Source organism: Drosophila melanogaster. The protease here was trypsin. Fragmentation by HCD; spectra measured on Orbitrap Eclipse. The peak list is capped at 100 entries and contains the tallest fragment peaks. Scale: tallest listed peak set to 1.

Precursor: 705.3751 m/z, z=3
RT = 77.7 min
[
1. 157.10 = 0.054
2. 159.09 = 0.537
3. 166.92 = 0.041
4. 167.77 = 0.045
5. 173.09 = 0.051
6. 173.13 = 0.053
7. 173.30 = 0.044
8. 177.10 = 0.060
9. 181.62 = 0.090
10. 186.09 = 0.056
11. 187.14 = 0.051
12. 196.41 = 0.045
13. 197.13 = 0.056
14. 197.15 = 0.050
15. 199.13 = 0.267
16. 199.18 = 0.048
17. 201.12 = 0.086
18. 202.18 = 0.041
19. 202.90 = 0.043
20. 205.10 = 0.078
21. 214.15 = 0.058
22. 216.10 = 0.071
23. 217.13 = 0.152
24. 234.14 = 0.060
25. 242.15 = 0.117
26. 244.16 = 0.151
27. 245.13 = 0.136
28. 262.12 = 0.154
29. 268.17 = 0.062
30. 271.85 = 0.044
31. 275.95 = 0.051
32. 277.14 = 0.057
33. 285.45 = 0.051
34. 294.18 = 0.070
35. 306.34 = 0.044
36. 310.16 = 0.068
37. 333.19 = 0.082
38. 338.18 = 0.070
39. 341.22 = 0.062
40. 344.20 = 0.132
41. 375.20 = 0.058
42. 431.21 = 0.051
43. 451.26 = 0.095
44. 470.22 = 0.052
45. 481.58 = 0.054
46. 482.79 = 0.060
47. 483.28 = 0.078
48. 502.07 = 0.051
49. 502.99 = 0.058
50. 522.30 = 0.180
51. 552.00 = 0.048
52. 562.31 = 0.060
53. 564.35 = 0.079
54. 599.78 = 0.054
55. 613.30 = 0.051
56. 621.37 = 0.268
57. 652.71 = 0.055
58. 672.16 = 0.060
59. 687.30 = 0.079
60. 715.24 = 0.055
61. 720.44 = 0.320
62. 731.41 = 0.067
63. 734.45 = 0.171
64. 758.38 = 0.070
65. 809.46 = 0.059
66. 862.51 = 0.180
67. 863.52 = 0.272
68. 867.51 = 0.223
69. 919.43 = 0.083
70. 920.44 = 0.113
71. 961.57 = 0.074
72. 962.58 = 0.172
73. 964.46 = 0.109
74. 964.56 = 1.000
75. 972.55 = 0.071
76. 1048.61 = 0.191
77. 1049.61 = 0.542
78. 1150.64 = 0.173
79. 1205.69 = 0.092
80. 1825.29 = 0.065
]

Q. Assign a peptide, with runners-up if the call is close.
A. {"VGGSYTSALQWPFVVAIYR": "99%"}

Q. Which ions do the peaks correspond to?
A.
338.18,y2
451.26,y3
522.30,y4
621.37,y5
720.44,y6
867.51,y7
964.56,y8
482.79,y8 2+
1150.64,y9
157.10,b2
344.20,PFV internal
431.21,WPF internal
159.09,W immonium